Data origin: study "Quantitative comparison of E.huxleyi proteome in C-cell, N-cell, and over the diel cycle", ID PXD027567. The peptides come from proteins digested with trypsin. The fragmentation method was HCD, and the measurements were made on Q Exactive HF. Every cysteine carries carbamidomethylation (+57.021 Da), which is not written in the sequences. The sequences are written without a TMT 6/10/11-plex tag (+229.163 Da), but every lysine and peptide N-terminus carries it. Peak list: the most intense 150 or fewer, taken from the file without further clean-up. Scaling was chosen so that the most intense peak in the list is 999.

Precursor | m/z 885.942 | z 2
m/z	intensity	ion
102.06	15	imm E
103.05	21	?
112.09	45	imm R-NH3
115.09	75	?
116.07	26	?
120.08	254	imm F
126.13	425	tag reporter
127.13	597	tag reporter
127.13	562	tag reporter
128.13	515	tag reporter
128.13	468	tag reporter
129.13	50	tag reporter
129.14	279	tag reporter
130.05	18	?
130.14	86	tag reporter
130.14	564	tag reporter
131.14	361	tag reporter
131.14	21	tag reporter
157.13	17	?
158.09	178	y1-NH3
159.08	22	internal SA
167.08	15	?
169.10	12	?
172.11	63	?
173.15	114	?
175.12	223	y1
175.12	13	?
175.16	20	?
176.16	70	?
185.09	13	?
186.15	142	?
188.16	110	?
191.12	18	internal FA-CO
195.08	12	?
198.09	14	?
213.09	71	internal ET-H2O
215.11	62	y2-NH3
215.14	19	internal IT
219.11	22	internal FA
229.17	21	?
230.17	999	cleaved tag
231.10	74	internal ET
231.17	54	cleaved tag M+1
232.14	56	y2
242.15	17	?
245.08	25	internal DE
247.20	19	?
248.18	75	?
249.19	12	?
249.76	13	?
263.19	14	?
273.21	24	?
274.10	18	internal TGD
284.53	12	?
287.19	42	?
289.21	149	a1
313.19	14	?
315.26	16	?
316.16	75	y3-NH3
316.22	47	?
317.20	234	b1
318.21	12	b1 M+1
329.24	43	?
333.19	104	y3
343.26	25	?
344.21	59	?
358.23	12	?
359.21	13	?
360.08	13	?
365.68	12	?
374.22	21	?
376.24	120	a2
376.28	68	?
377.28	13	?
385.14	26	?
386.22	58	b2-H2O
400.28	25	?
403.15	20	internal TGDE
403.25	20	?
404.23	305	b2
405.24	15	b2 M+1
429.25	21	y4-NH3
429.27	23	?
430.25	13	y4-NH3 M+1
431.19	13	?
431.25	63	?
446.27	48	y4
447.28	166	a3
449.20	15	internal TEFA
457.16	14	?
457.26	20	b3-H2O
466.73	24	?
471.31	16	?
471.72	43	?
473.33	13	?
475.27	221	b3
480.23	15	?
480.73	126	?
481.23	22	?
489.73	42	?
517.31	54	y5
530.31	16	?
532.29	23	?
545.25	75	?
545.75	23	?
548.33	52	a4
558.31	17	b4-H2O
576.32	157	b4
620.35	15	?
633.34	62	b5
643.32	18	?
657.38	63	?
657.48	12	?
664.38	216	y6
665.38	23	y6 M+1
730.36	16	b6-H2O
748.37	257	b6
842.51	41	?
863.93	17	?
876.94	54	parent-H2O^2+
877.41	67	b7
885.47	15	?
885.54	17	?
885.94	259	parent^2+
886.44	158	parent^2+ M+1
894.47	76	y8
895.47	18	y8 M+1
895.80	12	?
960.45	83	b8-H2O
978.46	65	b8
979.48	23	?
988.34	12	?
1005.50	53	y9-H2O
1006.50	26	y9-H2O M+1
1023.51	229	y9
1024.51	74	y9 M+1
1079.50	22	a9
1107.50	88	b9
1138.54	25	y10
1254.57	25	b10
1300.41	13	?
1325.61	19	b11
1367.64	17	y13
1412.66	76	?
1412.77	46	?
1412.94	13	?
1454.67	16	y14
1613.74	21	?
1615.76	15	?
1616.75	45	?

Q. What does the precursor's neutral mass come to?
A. By the relation M = (m/z − 1.00728) × 2, M is 1769.869 Da.

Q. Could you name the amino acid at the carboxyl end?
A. Arginine, written R.

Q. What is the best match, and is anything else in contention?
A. SSATGDETEFAITGR, secure, 99%

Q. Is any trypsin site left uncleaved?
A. No site was missed.

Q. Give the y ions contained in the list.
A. y1, y2, y3, y4, y5, y6, y8, y9, y10, y13 and y14.

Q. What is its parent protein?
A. Uncharacterized protein (EMIHUDRAFT_102676, R1E373), residues 579 to 593 (shared; other genes: 2).